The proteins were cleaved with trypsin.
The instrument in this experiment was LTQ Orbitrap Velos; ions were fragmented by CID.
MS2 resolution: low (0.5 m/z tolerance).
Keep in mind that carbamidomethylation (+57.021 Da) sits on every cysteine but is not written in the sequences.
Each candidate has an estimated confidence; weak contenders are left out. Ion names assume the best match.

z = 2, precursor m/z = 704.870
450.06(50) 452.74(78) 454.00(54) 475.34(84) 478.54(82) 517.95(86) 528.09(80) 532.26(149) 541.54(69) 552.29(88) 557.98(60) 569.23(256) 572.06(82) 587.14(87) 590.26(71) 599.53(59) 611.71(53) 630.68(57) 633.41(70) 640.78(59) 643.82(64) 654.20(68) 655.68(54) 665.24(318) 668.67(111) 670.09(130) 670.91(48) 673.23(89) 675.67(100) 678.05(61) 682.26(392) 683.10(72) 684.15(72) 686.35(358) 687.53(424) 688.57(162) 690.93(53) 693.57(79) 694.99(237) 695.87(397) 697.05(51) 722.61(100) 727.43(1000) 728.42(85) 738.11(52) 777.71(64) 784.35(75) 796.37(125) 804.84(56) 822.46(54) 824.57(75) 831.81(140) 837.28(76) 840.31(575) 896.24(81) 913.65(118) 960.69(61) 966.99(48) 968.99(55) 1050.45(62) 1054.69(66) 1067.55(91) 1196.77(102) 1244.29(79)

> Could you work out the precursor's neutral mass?
Mass (neutral) 1407.725 Da, computed as (m/z − 1.00728) × 2.

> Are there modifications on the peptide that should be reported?
No.

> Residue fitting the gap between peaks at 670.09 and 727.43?
The peaks are 57.34 apart, matching glycine (G) with residue mass 57.02.

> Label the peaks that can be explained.
670.09 (y6); 727.43 (y7); 840.31 (y8); 1067.55 (y10); 682.26 (b6); 1050.45 (y10-NH3); 552.29 (b5-NH3); 665.24 (b6-NH3); 569.23 (b5 or y5); 695.87 (precursor-H2O^2+); 670.91 (y6 13C); 683.10 (b6 13C); 728.42 (y7 13C)

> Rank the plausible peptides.
VLENLLGTGDSYK
Match probability: 0.99